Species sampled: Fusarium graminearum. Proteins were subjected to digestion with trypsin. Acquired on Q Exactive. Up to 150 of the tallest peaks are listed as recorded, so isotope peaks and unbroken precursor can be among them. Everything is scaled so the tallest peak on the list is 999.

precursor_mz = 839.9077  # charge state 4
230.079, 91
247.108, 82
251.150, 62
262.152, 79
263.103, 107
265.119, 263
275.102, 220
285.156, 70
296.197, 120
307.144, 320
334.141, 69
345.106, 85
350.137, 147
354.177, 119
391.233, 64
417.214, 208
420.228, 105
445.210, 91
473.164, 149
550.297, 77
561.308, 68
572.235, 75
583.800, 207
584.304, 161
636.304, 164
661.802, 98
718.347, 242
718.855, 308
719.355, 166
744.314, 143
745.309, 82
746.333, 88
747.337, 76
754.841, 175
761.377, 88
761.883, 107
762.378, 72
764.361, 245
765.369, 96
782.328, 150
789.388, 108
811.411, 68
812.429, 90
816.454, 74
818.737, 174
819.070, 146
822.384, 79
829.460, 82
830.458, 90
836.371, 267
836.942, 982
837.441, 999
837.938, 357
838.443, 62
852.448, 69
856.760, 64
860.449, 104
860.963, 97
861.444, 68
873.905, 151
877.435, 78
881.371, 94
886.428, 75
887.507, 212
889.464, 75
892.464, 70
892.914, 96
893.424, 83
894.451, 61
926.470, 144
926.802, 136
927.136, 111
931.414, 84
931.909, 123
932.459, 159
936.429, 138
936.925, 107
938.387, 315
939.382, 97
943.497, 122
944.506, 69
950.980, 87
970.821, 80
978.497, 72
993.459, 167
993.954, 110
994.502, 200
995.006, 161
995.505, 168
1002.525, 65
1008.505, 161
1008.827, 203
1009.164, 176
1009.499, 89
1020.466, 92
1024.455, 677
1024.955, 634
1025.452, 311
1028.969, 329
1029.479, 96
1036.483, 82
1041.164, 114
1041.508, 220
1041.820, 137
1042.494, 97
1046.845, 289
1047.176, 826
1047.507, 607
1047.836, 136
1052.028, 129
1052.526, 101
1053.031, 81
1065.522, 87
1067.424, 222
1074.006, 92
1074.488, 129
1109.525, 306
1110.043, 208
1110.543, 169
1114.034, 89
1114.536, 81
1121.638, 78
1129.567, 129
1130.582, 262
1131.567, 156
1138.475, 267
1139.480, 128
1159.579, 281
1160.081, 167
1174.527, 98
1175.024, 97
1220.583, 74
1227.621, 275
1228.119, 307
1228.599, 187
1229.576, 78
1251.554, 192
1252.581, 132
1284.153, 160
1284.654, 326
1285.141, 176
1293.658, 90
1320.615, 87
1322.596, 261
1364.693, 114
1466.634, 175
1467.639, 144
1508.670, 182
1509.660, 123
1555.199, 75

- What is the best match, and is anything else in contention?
  AFDNDQVLHVDDSIDPVRDLNTIQSELC[+57.0215]K
Confidence in the match: very strong

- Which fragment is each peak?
  837.441 -> y14++ 13C, 836.942 -> y14++, 1047.176 -> y27+++ 13C, 1047.507 -> y27+++ 13C2, 837.938 -> y14++ 13C2, 1284.654 -> y22++ 13C, 307.144 -> y2, 1228.119 -> y21++ 13C, 1109.525 -> y19++, 1046.845 -> y27+++, 1227.621 -> y21++, 764.361 -> y6, 994.502 -> y17++, 818.737 -> y21+++, 995.505 -> y17++ 13C2, 636.304 -> y5, 995.006 -> y17++ 13C, 1008.505 -> y26+++, 1284.153 -> y22++, 473.164 -> DNDQ internal, 819.070 -> y21+++ 13C, 1047.836 -> y27+++ 13C3, 1052.028 -> y18++, 420.228 -> y3, 1052.526 -> y18++ 13C, 765.369 -> y6 13C, 950.980 -> y16++, 345.106 -> DND internal, 1053.031 -> y18++ 13C2, 877.435 -> y7, 889.464 -> y23+++, 978.497 -> y8, 334.141 -> b3, 838.443 -> y14++ 13C3, 894.451 -> y15++

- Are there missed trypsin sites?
  1 (after R18).

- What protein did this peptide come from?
  Obg-like ATPase 1 (FUG_LOCUS452761, A0A2H3GIU2, Gibberella zeae), residues 126 to 154.

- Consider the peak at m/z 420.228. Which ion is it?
  Ion: y3. m/z: 420.228. Corresponds to the last 3 residues (LCK), charge 1+.

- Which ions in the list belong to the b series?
  b3.